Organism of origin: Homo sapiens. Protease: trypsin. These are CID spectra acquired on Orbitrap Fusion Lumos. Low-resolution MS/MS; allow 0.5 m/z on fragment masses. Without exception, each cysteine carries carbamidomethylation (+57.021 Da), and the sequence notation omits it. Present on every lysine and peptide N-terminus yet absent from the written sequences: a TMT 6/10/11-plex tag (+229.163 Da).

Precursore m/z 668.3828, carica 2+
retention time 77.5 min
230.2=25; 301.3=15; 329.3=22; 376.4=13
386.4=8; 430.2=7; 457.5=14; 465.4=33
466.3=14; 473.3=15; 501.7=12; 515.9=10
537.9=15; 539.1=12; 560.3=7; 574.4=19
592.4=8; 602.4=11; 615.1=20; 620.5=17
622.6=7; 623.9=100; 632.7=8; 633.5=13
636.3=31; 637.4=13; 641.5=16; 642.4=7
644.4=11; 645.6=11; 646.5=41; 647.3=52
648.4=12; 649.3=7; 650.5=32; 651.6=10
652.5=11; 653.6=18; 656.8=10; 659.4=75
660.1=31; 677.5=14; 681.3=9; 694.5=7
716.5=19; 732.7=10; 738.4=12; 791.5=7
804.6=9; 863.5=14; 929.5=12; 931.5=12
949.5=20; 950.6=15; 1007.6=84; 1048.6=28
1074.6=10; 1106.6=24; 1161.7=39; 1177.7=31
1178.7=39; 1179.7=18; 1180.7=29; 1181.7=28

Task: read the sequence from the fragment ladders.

From precursor m/z 668.3828 and charge 2+, the neutral mass comes to 1334.751 Da.

In the y series, reading runs from the C-terminus and begins at water plus a proton (19.018):
y 716.5: +697.5 = a stretch that the mass alone does not identify
y 863.5: +147.0 = F
y 950.6: +87.1 = S
y 1007.6: +57.0 = G
The gap from the last y ion to the whole peptide (MH+) is 328.2, which corresponds to V with the terminal +229.16

Beginning at a proton (1.007), read the b ions from the N-terminus:
b1 329.3: +328.3 = V with the terminal +229.16
b2 386.4: +57.1 = G
b3 473.3: +86.9 = S
b4 620.5: +147.2 = F
b5 677.5: +57.0 = G
b6 791.5: +114.0 = N
b8 949.5: +158.0 = a gap that could be A + S, or G + T
b9 1048.6: +99.1 = V
b10 1161.7: +113.1 = L/I
What remains between the final b ion and the whole peptide (MH+, less water)? 156.0 = R

Putting the steps together: VGSFGN(158.0 Da)VLR. This is not a full sequence. Mass does not tell L from I, so L stands for either.

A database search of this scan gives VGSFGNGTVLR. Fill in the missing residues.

158.0 = GT (calculated 158.069)
Calculated mass 1334.751 Da; observed 1334.751 Da.

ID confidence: 99%
What each peak is: y7+ (716.5), y8+ (863.5), y9+ (950.6), y10+ (1007.6), b1+ (329.3), b2+ (386.4), b3+ (473.3), b4+ (620.5), b5+ (677.5), b6+ (791.5), b8+ (949.5), b9+ (1048.6), b10+ (1161.7), b4-H2O+ (602.4), b8-H2O+ (931.5), a1+ (301.3), a4+ (592.4)